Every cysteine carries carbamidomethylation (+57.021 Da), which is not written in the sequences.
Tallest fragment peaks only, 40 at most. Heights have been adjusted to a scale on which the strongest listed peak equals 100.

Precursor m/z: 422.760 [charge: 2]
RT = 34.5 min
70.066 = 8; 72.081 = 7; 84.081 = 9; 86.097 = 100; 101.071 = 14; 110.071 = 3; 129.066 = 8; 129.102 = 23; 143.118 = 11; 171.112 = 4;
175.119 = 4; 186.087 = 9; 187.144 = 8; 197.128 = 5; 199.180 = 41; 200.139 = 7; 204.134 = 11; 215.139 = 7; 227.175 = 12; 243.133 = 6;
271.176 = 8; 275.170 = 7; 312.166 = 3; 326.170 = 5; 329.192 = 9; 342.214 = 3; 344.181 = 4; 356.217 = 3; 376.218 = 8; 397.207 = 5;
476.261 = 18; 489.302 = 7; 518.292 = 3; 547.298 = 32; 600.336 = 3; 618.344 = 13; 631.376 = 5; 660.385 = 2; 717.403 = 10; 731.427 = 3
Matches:
* LLELTAKG (secure, 99%)
PTMs: none | Matched intensity: 58% | Backbone bonds with an ion: 6 of 7 | Source protein: Monooxygenase (RAM_07135, A0A9R0NSQ1) | Neutral mass: 843.505 Da
Explained peaks: 204.134 = y2, 275.170 = y3, 376.218 = y4, 489.302 = y5, 618.344 = y6, 731.427 = y7, 227.175 = b2, 356.217 = b3, 600.336 = y6-H2O, 199.180 = a2, 187.144 = int LT-CO, 197.128 = int LT-H2O, 200.139 = int AK, 215.139 = int LT, 243.133 = int LE, 326.170 = int ELT-H2O, 344.181 = int ELT, 84.081 = imm(K-NH3), 86.097 = imm(L/I)

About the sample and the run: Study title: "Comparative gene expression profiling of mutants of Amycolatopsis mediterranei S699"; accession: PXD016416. Sampled organism(s): Amycolatopsis mediterranei S699. The sample: material: cells. Cleaved with trypsin. These spectra were measured on Q Exactive.